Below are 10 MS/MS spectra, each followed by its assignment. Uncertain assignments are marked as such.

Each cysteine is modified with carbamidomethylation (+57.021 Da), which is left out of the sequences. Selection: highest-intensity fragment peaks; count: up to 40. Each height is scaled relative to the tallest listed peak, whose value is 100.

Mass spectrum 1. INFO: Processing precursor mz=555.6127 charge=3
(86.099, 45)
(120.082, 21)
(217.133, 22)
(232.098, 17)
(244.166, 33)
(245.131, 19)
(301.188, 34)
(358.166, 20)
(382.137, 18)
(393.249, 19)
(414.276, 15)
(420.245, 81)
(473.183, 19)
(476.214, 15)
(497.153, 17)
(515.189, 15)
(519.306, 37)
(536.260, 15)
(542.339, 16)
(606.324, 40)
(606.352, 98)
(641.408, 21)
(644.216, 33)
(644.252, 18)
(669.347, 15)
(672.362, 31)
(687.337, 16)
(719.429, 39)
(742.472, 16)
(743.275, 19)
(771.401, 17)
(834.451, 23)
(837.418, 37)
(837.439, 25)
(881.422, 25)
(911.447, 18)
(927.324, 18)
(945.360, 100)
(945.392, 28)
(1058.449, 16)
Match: MLSSGVCTSTVQLPGK
Certainty: 90%
Explained intensity: 17% | Stretches of unproven order: M1-L2, S3-G5, V6-T10, P14-K16
Marked peaks: y(3) (301.188), y(4) (414.276), y(5) (542.339), y(6) (641.408), b(2) (245.131), b(5) (476.214), a(2) (217.133), imm(L/I) (86.099)

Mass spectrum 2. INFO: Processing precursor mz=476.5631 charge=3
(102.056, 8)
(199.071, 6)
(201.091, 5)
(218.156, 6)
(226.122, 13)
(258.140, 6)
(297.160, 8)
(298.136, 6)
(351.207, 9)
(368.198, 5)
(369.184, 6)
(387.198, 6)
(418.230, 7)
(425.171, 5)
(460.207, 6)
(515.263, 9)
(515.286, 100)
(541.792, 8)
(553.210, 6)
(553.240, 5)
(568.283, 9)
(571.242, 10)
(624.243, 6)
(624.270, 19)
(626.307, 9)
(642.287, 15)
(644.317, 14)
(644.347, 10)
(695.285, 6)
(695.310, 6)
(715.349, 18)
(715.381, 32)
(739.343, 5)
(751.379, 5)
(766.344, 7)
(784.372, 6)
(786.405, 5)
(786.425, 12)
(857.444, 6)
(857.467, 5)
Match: ESEPQAAAEPAEAK
Certainty: 90%
Explained intensity: 54% | Stretches of unproven order: E1-Q5, A11-K14
Marked peaks: y(4) (418.230), y(5) (515.286), y(5)++ (258.140), y(6) (644.317), y(7) (715.349), y(8) (786.405), y(9) (857.444), b(5) (571.242), y(6)-H2O (626.307), b(2)-H2O (199.071), b(4)-H2O (425.171), b(6)-H2O (624.270), b(7)-H2O (695.310), b(8)-H2O (766.344), a(1) (102.056), internal-PQA (297.160)

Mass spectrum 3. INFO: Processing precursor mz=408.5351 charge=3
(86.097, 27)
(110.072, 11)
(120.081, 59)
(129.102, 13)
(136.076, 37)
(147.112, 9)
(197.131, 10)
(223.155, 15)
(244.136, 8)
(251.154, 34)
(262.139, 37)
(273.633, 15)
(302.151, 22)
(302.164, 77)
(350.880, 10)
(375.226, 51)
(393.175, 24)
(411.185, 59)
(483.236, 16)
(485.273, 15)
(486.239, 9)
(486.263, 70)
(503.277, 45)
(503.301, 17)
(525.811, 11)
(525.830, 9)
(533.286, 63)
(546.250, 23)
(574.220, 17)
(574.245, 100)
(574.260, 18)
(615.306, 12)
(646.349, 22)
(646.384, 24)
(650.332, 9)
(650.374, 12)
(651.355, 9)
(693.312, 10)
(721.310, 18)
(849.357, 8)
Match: HICYFQIDK
Certainty: 99%
Explained intensity: 63% | Stretches of unproven order: H1-I2
Marked peaks: y(1) (147.112), y(2) (262.139), y(3) (375.226), y(4) (503.277), b(2) (251.154), b(3) (411.185), b(4) (574.245), b(5) (721.310), b(6) (849.357), y(1)-H2O (129.102), y(4)-H2O (485.273), y(4)-NH3 (486.263), b(3)-H2O (393.175), a(2) (223.155), a(4) (546.250), a(5) (693.312), imm(L/I) (86.097), imm(H) (110.072), imm(F) (120.081), imm(Y) (136.076)

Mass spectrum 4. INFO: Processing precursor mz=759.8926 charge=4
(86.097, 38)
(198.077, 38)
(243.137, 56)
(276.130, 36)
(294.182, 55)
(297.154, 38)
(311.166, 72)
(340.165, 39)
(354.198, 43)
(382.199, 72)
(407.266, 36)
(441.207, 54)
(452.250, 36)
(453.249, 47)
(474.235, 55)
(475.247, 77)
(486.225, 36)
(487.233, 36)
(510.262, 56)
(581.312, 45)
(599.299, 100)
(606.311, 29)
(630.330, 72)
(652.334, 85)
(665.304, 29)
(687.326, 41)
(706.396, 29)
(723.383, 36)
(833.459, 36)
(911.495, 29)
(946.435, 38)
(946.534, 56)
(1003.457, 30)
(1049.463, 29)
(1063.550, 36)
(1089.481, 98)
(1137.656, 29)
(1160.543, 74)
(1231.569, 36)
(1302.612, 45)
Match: SSLESIPLTLLPAAAAAGAAAASGGEEGVGGAGGR
Certainty: 60%
Alternatives: something unlisted - 40%
Marked peaks: y(6) (474.235), y(8) (630.330), y(13) (1089.481), y(14) (1160.543), y(15) (1231.569), y(16) (1302.612), y(17)++ (687.326), b(5)-H2O (486.225), b(6)-H2O (599.299), internal-PAAAAA (453.249), imm(L/I) (86.097)

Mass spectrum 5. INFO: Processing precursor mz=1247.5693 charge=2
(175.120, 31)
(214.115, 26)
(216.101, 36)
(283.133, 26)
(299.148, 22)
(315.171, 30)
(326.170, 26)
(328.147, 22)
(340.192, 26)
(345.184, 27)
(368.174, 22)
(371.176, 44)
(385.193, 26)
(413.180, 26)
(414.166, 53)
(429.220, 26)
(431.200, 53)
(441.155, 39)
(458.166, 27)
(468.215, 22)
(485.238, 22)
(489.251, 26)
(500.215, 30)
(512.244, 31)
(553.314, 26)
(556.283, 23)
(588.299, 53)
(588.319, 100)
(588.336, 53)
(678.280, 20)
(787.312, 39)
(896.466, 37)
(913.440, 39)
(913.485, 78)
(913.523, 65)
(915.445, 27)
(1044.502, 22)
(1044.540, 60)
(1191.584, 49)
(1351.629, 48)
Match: TNTNVNCPIECFMPLDVQADR
Certainty: 90%
Explained intensity: 47% | Stretches of unproven order: T1-N2, T3-N4, V5-E10, P14-D16, Q18-D20
Marked peaks: y(1) (175.120), y(4) (489.251), y(5) (588.319), y(8) (913.485), y(9) (1044.502), y(10) (1191.584), y(11) (1351.629), b(2) (216.101), b(4) (431.200), y(8)-NH3 (896.466), b(4)-H2O (413.180), b(4)-NH3 (414.166), b(5)-H2O (512.244), b(7)-NH3 (787.312), internal-TNV (315.171), internal-PIE (340.192)

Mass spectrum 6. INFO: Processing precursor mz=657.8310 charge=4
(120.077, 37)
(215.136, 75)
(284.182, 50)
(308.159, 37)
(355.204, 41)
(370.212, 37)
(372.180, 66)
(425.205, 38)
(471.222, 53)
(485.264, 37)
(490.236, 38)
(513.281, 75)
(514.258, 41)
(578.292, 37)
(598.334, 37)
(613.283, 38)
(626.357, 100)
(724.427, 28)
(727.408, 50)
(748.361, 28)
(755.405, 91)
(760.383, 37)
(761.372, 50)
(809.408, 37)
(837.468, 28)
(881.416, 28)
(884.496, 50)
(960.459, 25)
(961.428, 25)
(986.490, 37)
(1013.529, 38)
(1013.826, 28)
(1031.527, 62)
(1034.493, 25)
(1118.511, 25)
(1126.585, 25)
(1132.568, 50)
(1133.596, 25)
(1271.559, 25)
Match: VREQLEQELEELTASLFEEAHK
Certainty: 90%
Explained intensity: 39% | Stretches of unproven order: V1-Q4, Q7-L12, A14-F17, A20-K22
Marked peaks: y(3) (355.204), y(5) (613.283), y(9) (1031.527), y(10) (1132.568), b(4) (513.281), b(5) (626.357), b(6) (755.405), b(2)-NH3++ (120.077), a(6) (727.408), internal-ELE (372.180), internal-LEEL (485.264)

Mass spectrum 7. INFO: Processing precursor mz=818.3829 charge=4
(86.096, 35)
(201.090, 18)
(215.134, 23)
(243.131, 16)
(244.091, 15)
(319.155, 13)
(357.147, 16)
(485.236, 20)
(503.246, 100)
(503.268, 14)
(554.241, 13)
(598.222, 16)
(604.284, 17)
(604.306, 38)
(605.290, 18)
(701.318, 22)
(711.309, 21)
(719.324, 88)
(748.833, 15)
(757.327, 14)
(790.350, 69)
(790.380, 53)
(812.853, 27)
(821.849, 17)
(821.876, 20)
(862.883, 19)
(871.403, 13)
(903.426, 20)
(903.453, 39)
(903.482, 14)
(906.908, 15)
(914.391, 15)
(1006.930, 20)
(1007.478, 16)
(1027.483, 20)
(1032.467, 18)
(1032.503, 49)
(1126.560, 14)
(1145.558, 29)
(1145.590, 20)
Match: EEGGENLDQAREDAQVAAEILEIADTPSGDK
Certainty: 90%
Explained intensity: 59% | Stretches of unproven order: E1-Q15, V16-A17, A18-E19, P27-S28, G29-K31
Marked peaks: y(3) (319.155), y(5) (503.246), y(6) (604.284), y(7) (719.324), y(8) (790.350), y(9) (903.453), y(10) (1032.467), y(11) (1145.558), b(15)++ (821.849), b(17)++ (906.908), b(19)++ (1006.930), y(5)-H2O (485.236), y(7)-H2O (701.318), y(20)-H2O++ (1027.483), b(6)-H2O (598.222), b(15)-H2O++ (812.853), b(16)-NH3++ (862.883), internal-EI (243.131), internal-EN (244.091), imm(L/I) (86.096)

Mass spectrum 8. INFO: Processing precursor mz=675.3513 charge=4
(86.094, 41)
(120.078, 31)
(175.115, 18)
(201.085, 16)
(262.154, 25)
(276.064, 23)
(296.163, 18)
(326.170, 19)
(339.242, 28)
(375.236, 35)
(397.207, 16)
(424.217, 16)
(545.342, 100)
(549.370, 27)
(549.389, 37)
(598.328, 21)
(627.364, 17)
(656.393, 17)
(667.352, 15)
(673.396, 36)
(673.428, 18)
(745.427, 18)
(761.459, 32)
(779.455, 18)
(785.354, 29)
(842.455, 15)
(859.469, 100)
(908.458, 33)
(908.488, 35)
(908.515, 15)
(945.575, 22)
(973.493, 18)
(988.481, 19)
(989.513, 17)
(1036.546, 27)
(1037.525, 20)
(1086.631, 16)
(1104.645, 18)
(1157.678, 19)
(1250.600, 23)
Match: ETPLKPIPVEALCDFEGEQGLISR
Certainty: 90%
Explained intensity: 54% | Stretches of unproven order: E1-I7, P8-E10, A11-C13, D14-E16, G17-E18, G20-L21, S23-R24
Marked peaks: y(2) (262.154), y(3) (375.236), y(5) (545.342), y(6) (673.396), y(8) (859.469), y(11) (1250.600), b(7) (779.455), b(10) (1104.645), b(7)-H2O (761.459), b(10)-H2O (1086.631), b(11)-H2O (1157.678), internal-CD (276.064), internal-PVE (326.170), internal-PLK (339.242), internal-PVEA (397.207), imm(L/I) (86.094), imm(F) (120.078)

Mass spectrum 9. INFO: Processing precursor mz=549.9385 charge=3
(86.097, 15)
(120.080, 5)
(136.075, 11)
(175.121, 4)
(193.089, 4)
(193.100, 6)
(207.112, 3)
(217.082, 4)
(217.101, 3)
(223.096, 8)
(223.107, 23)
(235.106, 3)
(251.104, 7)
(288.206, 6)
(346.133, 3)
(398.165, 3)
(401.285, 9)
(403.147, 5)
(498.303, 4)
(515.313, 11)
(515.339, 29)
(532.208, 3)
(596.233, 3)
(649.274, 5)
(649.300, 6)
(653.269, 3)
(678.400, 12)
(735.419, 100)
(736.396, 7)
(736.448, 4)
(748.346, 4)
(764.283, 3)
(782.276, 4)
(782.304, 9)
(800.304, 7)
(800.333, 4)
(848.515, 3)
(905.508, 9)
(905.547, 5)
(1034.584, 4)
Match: SYFSEEGIGYNIIR
Certainty: 99%
Explained intensity: 76% | Stretches of unproven order: S1-Y2, S4-E5
Marked peaks: y(1) (175.121), y(2) (288.206), y(3) (401.285), y(4) (515.339), y(5) (678.400), y(6) (735.419), y(7) (848.515), y(8) (905.508), y(9) (1034.584), b(2) (251.104), b(3) (398.165), b(7) (800.304), y(4)-NH3 (498.303), b(5)-H2O (596.233), b(7)-H2O (782.304), a(2) (223.107), internal-SE (217.082), internal-SEEG (403.147), imm(L/I) (86.097), imm(F) (120.080), imm(Y) (136.075)

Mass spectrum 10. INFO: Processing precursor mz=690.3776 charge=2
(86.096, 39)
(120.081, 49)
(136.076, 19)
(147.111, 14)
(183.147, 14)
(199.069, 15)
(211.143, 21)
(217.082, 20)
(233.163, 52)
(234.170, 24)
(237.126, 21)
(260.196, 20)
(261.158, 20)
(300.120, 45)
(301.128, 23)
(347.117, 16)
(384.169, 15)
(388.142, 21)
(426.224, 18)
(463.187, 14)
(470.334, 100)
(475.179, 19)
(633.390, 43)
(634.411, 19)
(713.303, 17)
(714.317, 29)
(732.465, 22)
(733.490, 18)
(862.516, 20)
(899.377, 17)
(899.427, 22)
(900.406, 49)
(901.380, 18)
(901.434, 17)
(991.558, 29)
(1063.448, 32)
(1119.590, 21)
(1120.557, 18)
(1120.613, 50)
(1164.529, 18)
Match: FLEEEVYPLLK
Certainty: 85%
Alternatives: something unlisted - 15%
Explained intensity: 39% | Stretches of unproven order: F1-L2, P8-L9
Marked peaks: y(1) (147.111), y(2) (260.196), y(4) (470.334), y(5) (633.390), y(6) (732.465), y(9) (1119.590), b(2) (261.158), b(9) (1120.557), a(2) (233.163), imm(L/I) (86.096), imm(F) (120.081), imm(Y) (136.076)

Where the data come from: The sample originates from Homo sapiens. Tryptic digest of 4 µg cell lysate injected directly on a 2 m, 100 µm i.d. monolithic silica C18 capillary column; 8 h gradient at 500 nL/min; TripleTOF 5600; UniProt search, 1% FDR. Digestion of the proteins employed trypsin. Instrument = TripleTOF 5600.